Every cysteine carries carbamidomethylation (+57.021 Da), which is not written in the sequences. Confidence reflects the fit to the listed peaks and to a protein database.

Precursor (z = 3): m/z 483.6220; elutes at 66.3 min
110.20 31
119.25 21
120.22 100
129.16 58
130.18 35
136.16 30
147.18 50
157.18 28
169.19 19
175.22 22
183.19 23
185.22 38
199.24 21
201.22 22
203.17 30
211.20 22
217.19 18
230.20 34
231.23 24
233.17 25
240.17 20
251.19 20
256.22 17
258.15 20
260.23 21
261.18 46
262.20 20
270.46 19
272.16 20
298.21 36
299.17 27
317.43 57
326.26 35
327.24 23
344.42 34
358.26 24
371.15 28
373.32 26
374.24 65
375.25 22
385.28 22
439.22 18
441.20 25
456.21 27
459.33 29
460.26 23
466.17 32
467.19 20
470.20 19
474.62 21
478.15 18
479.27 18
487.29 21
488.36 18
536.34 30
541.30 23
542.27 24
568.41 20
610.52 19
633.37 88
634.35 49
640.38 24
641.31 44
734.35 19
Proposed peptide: TQKPLFTPYLIK
Estimated probability: 99%
Also possible: none
Calculated monoisotopic mass: 1447.8439 Da
Precursor mass error: +0.2 ppm
Backbone bonds with an ion: 8 of 11
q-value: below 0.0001
Measured neutral mass: 1447.844 Da
Residues the ladder does not order: T1-Q2, K3-L5
Fragment matches: imm F at 120.22, y5 at 633.37, y1-H2O at 129.16, y5 2+ at 317.43, y1 at 147.18, b2 at 230.20, y4 at 536.34, imm Y at 136.16, y3 at 373.32, y7 2+ at 441.20, b3 or b6 2+ at 358.26, y2 at 260.23, b5 at 568.41, y10 2+ at 610.52, y6 at 734.35

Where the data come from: The sample originates from Salmonella phage SPN3US. Conditions of this sample: material: cells; medium: M9CA medium with glucose. Protein cleavage by trypsin. The instrument used was Orbitrap Fusion Lumos. Low-resolution MS/MS; allow 0.5 m/z on fragment masses.